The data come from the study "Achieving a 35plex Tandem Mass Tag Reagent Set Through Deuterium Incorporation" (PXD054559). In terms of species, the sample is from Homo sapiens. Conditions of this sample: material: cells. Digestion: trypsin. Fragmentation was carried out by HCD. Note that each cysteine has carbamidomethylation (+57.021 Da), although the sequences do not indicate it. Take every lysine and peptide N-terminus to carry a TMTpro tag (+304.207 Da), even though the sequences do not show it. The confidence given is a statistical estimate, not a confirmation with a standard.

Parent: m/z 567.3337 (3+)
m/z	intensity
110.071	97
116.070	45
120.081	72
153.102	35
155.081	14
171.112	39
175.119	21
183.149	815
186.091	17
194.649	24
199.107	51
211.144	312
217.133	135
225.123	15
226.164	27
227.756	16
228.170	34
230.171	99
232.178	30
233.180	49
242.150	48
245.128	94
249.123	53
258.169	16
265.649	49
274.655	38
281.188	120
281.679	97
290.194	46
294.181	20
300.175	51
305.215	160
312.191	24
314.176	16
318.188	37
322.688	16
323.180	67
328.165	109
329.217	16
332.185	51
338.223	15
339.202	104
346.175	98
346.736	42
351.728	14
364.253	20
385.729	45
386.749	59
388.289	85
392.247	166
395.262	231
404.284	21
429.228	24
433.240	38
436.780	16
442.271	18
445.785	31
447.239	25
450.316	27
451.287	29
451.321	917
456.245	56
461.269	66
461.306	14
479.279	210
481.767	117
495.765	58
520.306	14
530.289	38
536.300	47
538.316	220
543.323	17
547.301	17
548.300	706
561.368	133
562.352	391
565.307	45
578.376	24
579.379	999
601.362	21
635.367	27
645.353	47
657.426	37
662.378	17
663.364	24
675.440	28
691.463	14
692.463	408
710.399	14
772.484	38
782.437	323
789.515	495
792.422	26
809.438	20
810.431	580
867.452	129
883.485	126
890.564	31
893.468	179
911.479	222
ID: SSSPFTPLQK (confidence 0.99)
Modified residues: only the fixed ones | Chemical formula: C65[13C]14H128N14[15N]4O22 | Precursor mass error: -0.5 ppm | Backbone bonds with an ion: 8 of 9 | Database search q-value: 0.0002 | Order taken from the database: S3-P4
Annotation: y1 at 451.321, y1++ at 226.164, y2 at 579.379, y2++ at 290.194, y3 at 692.463, y3++ at 346.736, y4 at 789.515, y4++ at 395.262, y5 at 890.564, y5++ at 445.785, b1 at 392.247, b2 at 479.279, b4 at 663.364, b5 at 810.431, b6 at 911.479, y2-H2O at 561.368, y2-NH3 at 562.352, y2-NH3++ at 281.679, y3-NH3 at 675.440, y3-NH3++ at 338.223, y4-NH3 at 772.484, y4-NH3++ at 386.749, y5-H2O++ at 436.780, b2-H2O at 461.269, b3-H2O at 548.300, b4-H2O at 645.353, b5-H2O at 792.422, b6-H2O at 893.468, a1 at 364.253, a2 at 451.287, a3 at 538.316, a4 at 635.367, a5 at 782.437, a6 at 883.485, internal TP-CO at 171.112, internal PL-CO at 183.149, internal TP at 199.107, internal PL at 211.144, internal PF-CO at 217.133, internal LQ at 242.150, internal PF at 245.128, internal FT at 249.123, internal TPL-H2O at 294.181, internal TPL at 312.191, internal PFT-H2O at 328.165, internal PLQ at 339.202, internal PFT at 346.175, F immonium at 120.081, intact tag at 305.215